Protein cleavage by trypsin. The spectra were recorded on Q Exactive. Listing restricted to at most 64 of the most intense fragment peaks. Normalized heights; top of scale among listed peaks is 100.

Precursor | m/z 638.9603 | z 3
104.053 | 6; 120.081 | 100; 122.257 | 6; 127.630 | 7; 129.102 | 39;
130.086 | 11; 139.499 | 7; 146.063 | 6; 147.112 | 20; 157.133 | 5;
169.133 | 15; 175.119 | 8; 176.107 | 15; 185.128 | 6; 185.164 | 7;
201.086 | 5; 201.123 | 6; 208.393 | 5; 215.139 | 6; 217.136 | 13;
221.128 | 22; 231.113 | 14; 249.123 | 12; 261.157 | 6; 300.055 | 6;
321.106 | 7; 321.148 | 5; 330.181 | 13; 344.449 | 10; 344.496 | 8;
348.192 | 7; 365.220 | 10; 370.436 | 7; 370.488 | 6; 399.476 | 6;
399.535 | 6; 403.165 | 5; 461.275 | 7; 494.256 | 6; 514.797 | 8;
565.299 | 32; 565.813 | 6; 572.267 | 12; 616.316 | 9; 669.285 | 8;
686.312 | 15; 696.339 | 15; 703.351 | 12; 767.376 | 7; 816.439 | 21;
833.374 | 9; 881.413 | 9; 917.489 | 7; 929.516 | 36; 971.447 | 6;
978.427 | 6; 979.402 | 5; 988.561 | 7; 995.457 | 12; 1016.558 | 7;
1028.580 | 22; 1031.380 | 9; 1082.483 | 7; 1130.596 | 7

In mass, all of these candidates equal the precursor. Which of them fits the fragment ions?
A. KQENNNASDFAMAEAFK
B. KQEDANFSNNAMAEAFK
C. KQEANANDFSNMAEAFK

Final answer: B, KQEDANFSNNAMAEAFK.

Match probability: 99%
Assigned peaks: M immonium at 104.053; b2-H2O 2+ at 120.081; y1-H2O at 129.102; y1-NH3 at 130.086; y1 at 147.112; y3-NH3 at 348.192; y3 at 365.220; internal AMAE at 403.165; y4 at 494.256; y5 at 565.299; b5 at 572.267; b6-NH3 at 669.285; b6 at 686.312; y6 at 696.339; y7 at 767.376; b7 at 833.374; y8 at 881.413; y9-NH3 at 978.427; y9 at 995.457; y10 at 1082.483